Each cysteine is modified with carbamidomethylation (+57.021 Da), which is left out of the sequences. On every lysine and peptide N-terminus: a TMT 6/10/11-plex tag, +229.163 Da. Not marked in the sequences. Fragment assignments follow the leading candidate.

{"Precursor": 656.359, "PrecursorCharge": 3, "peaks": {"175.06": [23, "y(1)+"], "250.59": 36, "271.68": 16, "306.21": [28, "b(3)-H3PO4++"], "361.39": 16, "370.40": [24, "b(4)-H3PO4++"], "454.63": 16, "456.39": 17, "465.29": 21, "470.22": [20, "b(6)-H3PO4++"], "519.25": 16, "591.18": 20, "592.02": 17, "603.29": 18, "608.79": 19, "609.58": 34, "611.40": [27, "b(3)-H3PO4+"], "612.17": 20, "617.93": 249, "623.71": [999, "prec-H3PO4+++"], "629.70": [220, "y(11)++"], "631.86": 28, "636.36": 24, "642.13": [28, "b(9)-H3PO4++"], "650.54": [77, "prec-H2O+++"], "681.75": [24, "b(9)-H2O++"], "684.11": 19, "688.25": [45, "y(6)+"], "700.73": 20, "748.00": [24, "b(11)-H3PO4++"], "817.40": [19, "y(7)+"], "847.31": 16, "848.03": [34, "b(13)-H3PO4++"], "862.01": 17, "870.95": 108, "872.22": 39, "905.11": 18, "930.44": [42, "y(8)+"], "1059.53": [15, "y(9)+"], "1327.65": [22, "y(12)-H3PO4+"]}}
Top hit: RRS[Phospho]QAELETLVLSR
Estimated probability: 99%
Modified residues: phosphorylation on S3
Share of listed intensity explained: 67%
Order taken from the database: R1-S3, Q4-A5, T9-S13

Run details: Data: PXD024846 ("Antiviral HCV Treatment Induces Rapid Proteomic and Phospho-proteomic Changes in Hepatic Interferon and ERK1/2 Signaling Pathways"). Material from Homo sapiens was analysed. Recorded for this sample: material: liver biopsy; clinical group: chronic hepatitis C virus infection; treatment: before and after direct-acting antiviral therapy mixed in TMT plex. Acquisition was done on Orbitrap Fusion. Fragment m/z values are accurate only to about 0.5.